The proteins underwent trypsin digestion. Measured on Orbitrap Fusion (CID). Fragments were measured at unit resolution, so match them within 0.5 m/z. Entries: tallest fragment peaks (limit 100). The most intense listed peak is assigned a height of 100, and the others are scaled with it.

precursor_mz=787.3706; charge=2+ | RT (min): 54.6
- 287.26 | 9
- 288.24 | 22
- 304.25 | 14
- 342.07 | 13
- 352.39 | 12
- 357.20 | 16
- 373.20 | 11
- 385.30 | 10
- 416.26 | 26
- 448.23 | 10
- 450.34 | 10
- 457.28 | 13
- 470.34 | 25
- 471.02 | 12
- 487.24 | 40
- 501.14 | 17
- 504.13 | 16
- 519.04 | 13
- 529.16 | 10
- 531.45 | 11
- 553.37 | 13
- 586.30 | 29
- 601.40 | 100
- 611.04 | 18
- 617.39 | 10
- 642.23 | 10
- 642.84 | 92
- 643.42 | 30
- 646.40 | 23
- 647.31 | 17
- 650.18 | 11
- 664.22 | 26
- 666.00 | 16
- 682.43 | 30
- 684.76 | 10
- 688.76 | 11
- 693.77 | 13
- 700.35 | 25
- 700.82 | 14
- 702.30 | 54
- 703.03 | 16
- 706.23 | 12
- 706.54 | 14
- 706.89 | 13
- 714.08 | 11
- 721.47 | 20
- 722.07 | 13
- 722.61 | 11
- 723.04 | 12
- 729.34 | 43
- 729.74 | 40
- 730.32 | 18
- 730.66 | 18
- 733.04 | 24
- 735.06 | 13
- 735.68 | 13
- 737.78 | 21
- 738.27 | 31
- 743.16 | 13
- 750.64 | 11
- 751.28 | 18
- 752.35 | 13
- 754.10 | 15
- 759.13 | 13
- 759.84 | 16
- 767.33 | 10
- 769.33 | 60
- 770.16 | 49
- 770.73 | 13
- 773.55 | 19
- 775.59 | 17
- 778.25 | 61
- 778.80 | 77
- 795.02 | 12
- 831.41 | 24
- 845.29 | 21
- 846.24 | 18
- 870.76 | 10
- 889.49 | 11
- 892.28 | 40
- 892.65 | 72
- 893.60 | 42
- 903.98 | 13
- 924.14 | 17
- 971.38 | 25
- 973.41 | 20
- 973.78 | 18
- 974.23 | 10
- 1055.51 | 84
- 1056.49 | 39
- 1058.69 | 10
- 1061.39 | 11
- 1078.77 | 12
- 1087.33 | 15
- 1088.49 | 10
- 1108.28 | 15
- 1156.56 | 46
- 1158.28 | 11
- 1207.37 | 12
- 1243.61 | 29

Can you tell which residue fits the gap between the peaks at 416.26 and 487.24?
Spacing 70.98 -> alanine (A), residue mass 71.04.

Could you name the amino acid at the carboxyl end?
R, arginine.

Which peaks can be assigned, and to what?
- y2+ +LR, 288.24
- y3+ +Q, 416.26
- y4+ +A, 487.24
- y5+ +N, 601.40
- y6+ +Q, 729.34
- y7+ +Y, 892.65
- y8+ +Y, 1055.51
- y9+ +T, 1156.56
- y10+ +S, 1243.61
- y11++ +C[Carbamidomethyl], 702.30
- y12++ +A, 738.27
- b5+, 519.04
- b6+ +Y, 682.43
- b7+ +Y, 845.29
- b8+ +Q, 973.41
- b9+ +N, 1087.33
- b5-H2O+, 501.14
- b6-H2O+, 664.22
- p-H2O++, 778.80
- y7+ M+1, 893.60
- y8+ M+1, 1056.49
- b9+ M+1, 1088.49

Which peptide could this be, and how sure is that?
1) VAC[Carbamidomethyl]STYYQNAQLR (confidence 99%)

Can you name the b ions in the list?
b5, b6, b7, b8 and b9.

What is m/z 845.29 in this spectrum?
m/z 845.29 represents b7+, namely the first 7 residues (VACSTYY), charge 1+.

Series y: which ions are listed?
y2, y3, y4, y5, y6, y7, y8, y9, y10, y11 and y12.

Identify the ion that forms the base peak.
That's y5+ at m/z 601.40, in other words the last 5 residues (NAQLR), charge 1+.